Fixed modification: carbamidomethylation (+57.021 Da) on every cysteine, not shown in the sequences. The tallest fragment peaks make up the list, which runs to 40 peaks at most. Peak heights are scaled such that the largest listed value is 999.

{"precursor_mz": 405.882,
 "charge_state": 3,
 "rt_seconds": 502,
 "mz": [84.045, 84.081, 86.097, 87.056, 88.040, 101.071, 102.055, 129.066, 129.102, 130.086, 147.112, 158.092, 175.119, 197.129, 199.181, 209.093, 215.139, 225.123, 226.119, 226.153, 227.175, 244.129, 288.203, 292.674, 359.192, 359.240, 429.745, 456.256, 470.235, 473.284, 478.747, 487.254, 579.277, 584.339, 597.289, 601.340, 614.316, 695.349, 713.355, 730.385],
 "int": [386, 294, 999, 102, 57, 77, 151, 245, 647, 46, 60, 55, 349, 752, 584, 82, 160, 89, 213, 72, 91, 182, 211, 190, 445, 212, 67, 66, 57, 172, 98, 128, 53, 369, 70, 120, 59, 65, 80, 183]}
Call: EIDKEQNALR (very strong, 99%)
Calculated monoisotopic mass: 1214.6255 Da | Explained intensity: 49% | Bond coverage: 8 of 9 | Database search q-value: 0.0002 | Protein match: Outer membrane protein, OmpH family (MXAN_4727, Q1D384) | Protein positions: 64-73 | Protein's organism: Myxococcus xanthus | Measured neutral mass: 1214.624 Da
Annotation: y1 +R = 175.119, y2 +L = 288.203, y3 +A = 359.240, y4 +N = 473.284, y5 +Q = 601.340, y6 +E = 730.385, y7++ +K = 429.745, y8++ +D = 487.254, y1-NH3 = 158.092, y4-NH3 = 456.256, y6-NH3 = 713.355, y8-NH3++ = 478.747, b2-H2O = 225.123, b5-H2O = 597.289, a1 = 102.055, a2 = 215.139, immonium E-H2O = 84.045, immonium K-NH3 = 84.081, immonium L/I = 86.097, immonium N = 87.056, immonium D = 88.040, immonium Q = 101.071

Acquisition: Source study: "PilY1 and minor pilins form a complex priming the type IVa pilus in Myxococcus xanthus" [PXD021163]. Taxon: Myxococcus xanthus DK 1622. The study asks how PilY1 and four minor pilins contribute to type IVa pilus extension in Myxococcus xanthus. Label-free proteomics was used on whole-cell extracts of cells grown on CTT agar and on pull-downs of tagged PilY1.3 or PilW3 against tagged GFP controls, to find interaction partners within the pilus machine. Recorded for this sample: strain: DK1622 derivative. Protease for the digest: trypsin. Mass spectrometer: Q Exactive.